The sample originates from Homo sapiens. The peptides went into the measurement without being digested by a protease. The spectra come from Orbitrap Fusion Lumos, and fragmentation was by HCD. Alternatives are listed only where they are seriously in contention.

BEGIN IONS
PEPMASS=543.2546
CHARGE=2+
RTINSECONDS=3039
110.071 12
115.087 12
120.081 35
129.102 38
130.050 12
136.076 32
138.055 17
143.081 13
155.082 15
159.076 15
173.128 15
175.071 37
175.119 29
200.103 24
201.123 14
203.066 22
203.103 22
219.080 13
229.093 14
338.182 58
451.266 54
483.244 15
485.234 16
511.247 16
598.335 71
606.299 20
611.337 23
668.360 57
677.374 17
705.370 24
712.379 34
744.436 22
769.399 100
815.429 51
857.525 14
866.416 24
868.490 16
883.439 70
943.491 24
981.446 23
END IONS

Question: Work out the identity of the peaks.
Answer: y1 at 175.12, y2 at 338.18, y3 at 451.27, y4 at 598.34, y5 at 712.38, y6 at 769.40, y7 at 883.44, b2 at 203.07, y7-NH3 at 866.42, a2 at 175.07, Imm-F at 120.08, Imm-Y at 136.08

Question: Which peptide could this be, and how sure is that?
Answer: DSNGNFLYR - confident, 99%

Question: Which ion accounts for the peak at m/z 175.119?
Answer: m/z 175.119, ion y1, the last residue (R), charge 1+.

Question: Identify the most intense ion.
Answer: The peak at m/z 769.399 is the ion y6, which here means the last 6 residues (GNFLYR), charge 1+.

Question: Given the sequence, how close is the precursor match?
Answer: Expected m/z 543.2542; deviation +0.8 ppm.

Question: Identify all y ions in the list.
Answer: y1, y2, y3, y4, y5, y6 and y7.